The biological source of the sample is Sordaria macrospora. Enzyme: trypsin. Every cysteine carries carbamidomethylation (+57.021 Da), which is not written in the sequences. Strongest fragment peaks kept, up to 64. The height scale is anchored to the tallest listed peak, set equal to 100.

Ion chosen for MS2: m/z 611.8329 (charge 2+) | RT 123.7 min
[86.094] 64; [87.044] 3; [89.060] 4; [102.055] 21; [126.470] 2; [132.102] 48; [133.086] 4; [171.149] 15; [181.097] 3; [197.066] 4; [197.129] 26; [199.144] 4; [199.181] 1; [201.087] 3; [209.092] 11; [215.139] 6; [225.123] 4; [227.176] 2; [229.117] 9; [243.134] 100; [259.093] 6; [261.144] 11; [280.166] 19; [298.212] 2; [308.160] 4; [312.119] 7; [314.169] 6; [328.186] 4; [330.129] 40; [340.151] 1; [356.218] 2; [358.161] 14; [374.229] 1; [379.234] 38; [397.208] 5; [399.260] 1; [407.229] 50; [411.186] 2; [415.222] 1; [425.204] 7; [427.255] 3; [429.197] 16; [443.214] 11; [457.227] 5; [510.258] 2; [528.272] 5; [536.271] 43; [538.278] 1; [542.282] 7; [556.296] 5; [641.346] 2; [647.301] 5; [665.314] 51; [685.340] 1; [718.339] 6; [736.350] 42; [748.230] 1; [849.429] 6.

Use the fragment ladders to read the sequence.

Charge 2+ and m/z 611.8329 put the neutral mass of the precursor at 1221.651 Da.

y fragments, read from the C-terminus, starting with one water and one proton (19.018):
y1 132.102: +113.084 = L/I
y2 261.144: +129.042 = E
y3 374.229: +113.085 = L/I
Final y -> MH+: 848.43 = an unread stretch

b ions in order from the N-terminus, measured from a proton (1.007):
b2 209.092: +208.085 = maybe A + H; order not shown
b3 308.160: +99.068 = V
b4 407.229: +99.069 = V
b5 536.271: +129.042 = E
b6 665.314: +129.043 = E
b7 736.350: +71.036 = A
b8 849.429: +113.079 = L/I
MH+ less water exceeds the last b ion by 355.22, corresponding to an unread stretch

The steps fix [208.085]VVEEALLEL, where a mass stands for residues that they leave open. I and L are not distinguished.

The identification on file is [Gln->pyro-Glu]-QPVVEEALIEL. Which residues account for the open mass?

[Gln->pyro-Glu]-QP weighs 208.085, for the gap of 208.085.
The whole peptide comes to 1221.649 Da, against 1221.651 measured.

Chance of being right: 0.99
Ion assignments: 102.055 imm. E, 132.102 y1, 171.149 internal VV-CO, 181.097 a2, 197.129 internal PV, 199.144 internal VV, 199.181 internal LI-CO, 201.087 internal EA, 209.092 b2, 227.176 internal LI, 229.117 internal VE, 243.134 y2-H2O, 259.093 internal EE, 261.144 y2, 280.166 a3, 298.212 internal ALI, 308.160 b3, 312.119 internal EEA-H2O, 314.169 internal EAL, 328.186 internal VVE, 330.129 internal EEA, 340.151 internal VEE-H2O, 356.218 y3-H2O, 358.161 internal VEE, 374.229 y3, 379.234 a4, 407.229 b4, 427.255 internal EALI, 429.197 internal VEEA, 443.214 internal EEAL, 457.227 internal VVEE, 536.271 b5, 647.301 b6-H2O, 665.314 b6, 718.339 b7-H2O, 736.350 b7, 849.429 b8